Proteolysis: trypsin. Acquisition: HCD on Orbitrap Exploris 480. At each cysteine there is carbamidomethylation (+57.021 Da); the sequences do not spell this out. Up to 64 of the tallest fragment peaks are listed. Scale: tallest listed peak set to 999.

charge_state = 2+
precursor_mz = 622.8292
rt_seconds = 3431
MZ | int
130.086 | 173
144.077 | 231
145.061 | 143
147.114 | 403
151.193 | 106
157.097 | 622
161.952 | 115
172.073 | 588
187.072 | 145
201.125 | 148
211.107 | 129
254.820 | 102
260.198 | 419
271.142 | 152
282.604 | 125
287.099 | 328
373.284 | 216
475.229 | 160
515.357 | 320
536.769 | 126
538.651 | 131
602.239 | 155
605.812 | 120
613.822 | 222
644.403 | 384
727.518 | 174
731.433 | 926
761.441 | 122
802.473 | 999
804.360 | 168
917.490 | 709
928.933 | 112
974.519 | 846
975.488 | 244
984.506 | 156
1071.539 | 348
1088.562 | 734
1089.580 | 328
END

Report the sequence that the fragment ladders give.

The neutral mass of the precursor (m/z 622.8292, 2+) is 1243.644 Da.

The y series is read from the C-terminus and starts from water plus a proton (19.018):
y1 147.114: +128.096 = K
y2 260.198: +113.084 = L/I
y3 373.284: +113.086 = L/I
y5 515.357: +142.073 = possibly A + A
y6 644.403: +129.046 = E
y7 731.433: +87.030 = S
y8 802.473: +71.040 = A
y9 917.490: +115.017 = D
y10 974.519: +57.029 = G
y11 1088.562: +114.043 = N
From: last y ion; to: whole peptide (MH+); difference: 156.09 = a mass that would fit R, or G + V

b ions, from the N-terminus, starting at a proton (1.007):
b(n) 157.097: +156.090 = a mass that would fit R, or G + V
b(n) 271.142: +114.045 = N

Reading, N- to C-terminus: [156.090]NGDASE[142.073]LLK (unresolved stretches are given as masses). L = Leu or Ile.

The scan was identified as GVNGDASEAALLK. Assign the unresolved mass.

156.090: GV, 156.090 by calculation
142.073: AA, 142.074 by calculation
Total: 1243.641 Da calculated, 1243.644 Da from the precursor.

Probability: 0.99
Ions assigned:
130.086  y1-NH3
144.077  internal NG-CO
147.114  y1
157.097  b2
172.073  internal NG
187.072  internal DA
260.198  y2
271.142  b3
287.099  internal NGD
373.284  y3
515.357  y5
613.822  precursor-H2O++
644.403  y6
731.433  y7
802.473  y8
917.490  y9
974.519  y10
1071.539  y11-NH3
1088.562  y11